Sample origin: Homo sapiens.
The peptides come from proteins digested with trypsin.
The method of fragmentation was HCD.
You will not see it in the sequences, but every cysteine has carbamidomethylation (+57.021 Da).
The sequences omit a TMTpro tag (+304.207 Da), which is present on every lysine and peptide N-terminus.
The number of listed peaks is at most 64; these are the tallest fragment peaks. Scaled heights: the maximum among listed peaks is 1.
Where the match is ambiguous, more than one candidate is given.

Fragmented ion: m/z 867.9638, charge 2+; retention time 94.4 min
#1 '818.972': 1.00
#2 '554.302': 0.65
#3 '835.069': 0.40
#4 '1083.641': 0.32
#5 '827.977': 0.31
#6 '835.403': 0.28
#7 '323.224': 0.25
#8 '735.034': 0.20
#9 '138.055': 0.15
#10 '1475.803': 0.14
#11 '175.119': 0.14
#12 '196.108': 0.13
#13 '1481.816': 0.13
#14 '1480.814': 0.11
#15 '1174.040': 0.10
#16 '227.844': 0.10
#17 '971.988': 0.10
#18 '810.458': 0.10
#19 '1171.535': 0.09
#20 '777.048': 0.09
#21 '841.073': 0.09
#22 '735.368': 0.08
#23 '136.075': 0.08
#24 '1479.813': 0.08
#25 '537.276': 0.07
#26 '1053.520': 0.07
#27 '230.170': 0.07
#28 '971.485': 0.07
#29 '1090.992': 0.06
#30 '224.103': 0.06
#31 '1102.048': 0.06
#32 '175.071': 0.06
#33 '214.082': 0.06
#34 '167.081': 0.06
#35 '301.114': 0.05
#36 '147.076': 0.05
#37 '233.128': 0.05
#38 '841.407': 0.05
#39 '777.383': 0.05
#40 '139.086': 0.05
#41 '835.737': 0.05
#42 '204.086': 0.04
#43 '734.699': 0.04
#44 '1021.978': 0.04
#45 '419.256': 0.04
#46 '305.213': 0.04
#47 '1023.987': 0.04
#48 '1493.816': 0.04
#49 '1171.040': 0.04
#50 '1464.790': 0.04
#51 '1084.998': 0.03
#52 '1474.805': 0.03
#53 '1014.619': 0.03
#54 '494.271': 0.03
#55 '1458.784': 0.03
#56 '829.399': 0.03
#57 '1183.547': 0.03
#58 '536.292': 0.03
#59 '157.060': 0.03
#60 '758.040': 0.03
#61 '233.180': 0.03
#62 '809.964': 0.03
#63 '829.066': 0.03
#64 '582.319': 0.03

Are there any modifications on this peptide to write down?
The answer is yes: phosphorylation on S4.

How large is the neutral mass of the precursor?
1733.913 Da, found by subtracting 1.00728 from the m/z and multiplying the difference by 2.

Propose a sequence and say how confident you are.
NYKS(+79.97)PPANR
Confidence in the match: firm
Other contenders: -

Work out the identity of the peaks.
136.08 [immonium Y]; 175.12 [y1]; 305.21 [cleaved tag]; 419.26 [b1]; 537.28 [y5-NH3]; 554.30 [y5]; 582.32 [b2]; 818.97 [p-H3PO4++]; 1014.62 [b3]; 1083.64 [b4-H3PO4]